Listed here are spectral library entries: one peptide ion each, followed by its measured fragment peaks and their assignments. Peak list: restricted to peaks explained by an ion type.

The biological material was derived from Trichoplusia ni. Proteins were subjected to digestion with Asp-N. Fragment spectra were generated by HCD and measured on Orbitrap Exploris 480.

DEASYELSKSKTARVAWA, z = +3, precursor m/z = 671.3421
131.082/49 "internal AS-CO"
136.076/183 "Y immonium"
159.077/50 "internal AS"
159.092/57 "W immonium"
216.135/84 "internal SK"
217.082/999 "a2"
223.108/86 "internal SY-CO"
245.077/970 "b2"
251.103/89 "internal SY"
276.135/46 "y2"
293.114/120 "internal YE"
298.105/42 "b3-H2O"
316.114/177 "b3"
380.145/122 "internal SYE"
385.137/53 "b4-H2O"
403.147/55 "b4"
451.182/79 "internal EASY"
493.230/39 "internal SYEL"
602.844/129 "y11++"
659.386/256 "y12++"
673.380/50 "y6"
714.905/62 "y13-H2O++"
715.407/68 "y13-H2O++ isotope"
723.910/227 "y13++"
774.427/257 "y7"
805.440/397 "y14++"
839.951/89 "y15-H2O++"
840.452/115 "y15-H2O++ isotope"
848.956/588 "y15++"
875.467/55 "y16-H2O++"
875.970/109 "y16-H2O++ isotope"
884.474/707 "y16++"
884.976/839 "y16++ isotope"
902.523/121 "y8"
989.555/381 "y9"
1117.649/118 "y10"
1204.681/183 "y11"
1317.776/67 "y12"
Match confidence: 99%

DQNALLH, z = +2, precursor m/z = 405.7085
156.077/999 "y1"
244.093/336 "b2"
269.161/540 "y2"
299.172/275 "internal NAL"
453.282/154 "y4"
567.325/211 "y5"
Match confidence: 99%